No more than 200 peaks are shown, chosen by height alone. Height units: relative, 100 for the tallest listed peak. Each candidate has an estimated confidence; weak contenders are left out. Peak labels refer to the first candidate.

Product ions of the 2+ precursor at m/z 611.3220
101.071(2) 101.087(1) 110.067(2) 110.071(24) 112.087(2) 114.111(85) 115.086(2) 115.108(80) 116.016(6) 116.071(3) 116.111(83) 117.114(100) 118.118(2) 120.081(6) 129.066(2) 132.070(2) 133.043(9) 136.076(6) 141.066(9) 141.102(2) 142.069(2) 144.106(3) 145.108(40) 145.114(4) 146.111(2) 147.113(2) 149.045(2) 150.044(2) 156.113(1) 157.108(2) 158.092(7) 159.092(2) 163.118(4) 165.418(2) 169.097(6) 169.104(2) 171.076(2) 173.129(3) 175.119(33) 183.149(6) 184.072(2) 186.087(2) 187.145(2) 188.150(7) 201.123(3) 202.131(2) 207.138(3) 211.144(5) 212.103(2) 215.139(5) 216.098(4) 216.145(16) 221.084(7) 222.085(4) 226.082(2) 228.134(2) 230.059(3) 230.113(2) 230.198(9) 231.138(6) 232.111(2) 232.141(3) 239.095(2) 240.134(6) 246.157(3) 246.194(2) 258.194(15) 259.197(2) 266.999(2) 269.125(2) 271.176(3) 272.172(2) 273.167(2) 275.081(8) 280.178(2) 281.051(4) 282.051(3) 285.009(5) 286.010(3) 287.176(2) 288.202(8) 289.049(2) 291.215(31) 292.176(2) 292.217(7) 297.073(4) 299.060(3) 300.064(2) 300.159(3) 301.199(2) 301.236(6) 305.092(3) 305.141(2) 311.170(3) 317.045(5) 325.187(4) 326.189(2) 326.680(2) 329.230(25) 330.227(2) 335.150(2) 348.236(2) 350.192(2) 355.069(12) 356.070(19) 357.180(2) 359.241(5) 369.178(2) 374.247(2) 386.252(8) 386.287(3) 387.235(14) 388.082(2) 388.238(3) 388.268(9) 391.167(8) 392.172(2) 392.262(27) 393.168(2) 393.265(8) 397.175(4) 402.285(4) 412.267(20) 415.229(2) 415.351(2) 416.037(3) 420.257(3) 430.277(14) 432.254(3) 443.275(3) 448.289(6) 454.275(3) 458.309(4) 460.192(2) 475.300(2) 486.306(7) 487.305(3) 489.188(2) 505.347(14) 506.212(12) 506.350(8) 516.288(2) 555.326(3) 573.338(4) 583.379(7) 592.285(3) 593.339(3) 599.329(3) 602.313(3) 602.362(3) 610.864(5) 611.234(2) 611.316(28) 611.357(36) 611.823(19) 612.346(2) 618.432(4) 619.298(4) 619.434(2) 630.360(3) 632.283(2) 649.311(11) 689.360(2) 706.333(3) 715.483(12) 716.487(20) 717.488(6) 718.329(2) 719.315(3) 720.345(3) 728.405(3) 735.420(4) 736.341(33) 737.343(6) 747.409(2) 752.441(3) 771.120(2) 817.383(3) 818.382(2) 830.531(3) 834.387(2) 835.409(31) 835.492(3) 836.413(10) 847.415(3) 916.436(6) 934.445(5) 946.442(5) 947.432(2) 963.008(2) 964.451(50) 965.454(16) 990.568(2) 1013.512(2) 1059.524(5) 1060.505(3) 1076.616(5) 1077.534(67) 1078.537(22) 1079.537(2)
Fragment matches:
112.087 → immonium R-17
114.111 → reporter ion
115.108 → reporter ion
116.111 → reporter ion
117.114 → reporter ion
118.118 → reporter ion M+1
133.043 → immonium C(cam)
145.108 → whole tag
146.111 → whole tag M+1
157.108 → y1-18
158.092 → y1-17
175.119 → y1
230.198 → a1
258.194 → b1
259.197 → b1 M+1
271.176 → y2-17
275.081 → int GC(+57.02)G
288.202 → y2
305.092 → int SGC(+57.02)
359.241 → a2
387.235 → b2
388.238 → b2 M+1
415.229 → y4-17
432.254 → y4
458.309 → a3
486.306 → b3
487.305 → b3 M+1
555.326 → b4-18
573.338 → b4
592.285 → y5
602.313 → precursor-18(2+)
602.362 → a5
630.360 → b5
632.283 → y6-17
649.311 → y6
718.329 → y7-18
719.315 → y7-17
736.341 → y7
737.343 → y7 M+1
835.409 → y8
836.413 → y8 M+1
847.415 → b7
916.436 → b8-18
934.445 → b8
946.442 → y9-18
947.432 → y9-17
964.451 → y9
965.454 → y9 M+1
Rank 1: (+144.10)-LEVSGC(+57.02)GSLR
Chance of being right: 0.99
PTMs: an iTRAQ 4-plex tag on the N-terminus and carbamidomethylation on C6
Elemental formula: C47[13C]3H88N15[15N]O17S
Mass error: -0.9 ppm
Share of listed intensity explained: 46%
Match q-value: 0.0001
Taxon: Mus musculus
Neutral mass: 1220.629 Da

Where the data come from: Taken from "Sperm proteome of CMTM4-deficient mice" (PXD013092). Source organism: Mus musculus. Protease used: trypsin. Instrument | Q Exactive.